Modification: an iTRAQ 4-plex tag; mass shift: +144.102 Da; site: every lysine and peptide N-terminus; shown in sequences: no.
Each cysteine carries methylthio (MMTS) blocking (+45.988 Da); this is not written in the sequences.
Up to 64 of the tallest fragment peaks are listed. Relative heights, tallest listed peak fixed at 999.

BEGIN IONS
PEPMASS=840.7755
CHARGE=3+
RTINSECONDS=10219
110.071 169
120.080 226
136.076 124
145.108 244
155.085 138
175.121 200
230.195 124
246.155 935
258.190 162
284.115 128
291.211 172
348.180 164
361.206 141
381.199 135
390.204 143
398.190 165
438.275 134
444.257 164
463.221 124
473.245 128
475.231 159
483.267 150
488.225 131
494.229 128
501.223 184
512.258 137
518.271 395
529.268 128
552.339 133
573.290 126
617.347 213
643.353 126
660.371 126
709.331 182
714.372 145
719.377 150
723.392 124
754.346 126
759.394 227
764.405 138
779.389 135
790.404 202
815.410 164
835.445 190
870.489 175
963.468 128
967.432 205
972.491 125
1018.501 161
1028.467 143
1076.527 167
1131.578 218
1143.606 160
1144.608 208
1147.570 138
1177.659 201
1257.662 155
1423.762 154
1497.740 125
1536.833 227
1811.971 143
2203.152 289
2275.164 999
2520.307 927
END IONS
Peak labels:
136.076: immonium Y
145.108: tag ion
175.121: y1
230.195: a1
246.155: y2
258.190: b1
518.271: b3
617.347: b4
709.331: y6
1076.527: y9-NH3
1144.608: b8
1147.570: y10-NH3
2275.164: b18
Shortlist:
#1 LMEVIREELVAIRDQYGDAR, probability 90%
Chemical formula: C106[13C]3H182N31[15N]O34S; Share of listed intensity explained: 32%; Bond coverage: 7 of 19; Precursor neutral mass: 2519.305 Da; Order not shown by the fragments: M2-E3, I5-E8, L9-D14, Q15-D18

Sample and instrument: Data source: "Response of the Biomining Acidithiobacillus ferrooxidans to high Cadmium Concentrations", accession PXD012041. organism=Acidithiobacillus ferrooxidans ATCC 53993. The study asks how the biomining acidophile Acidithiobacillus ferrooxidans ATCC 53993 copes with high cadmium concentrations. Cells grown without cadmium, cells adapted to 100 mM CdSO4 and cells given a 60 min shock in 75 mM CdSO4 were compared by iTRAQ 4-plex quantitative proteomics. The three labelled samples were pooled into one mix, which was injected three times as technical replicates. Sample details: strain: ATCC 53993; material: cells; itraq mix: control (114), adapted to 100 mM CdSO4 (115), 60 min shock in 75 mM CdSO4 (116). The protease here was trypsin. Note that the instrument was TripleTOF 5600.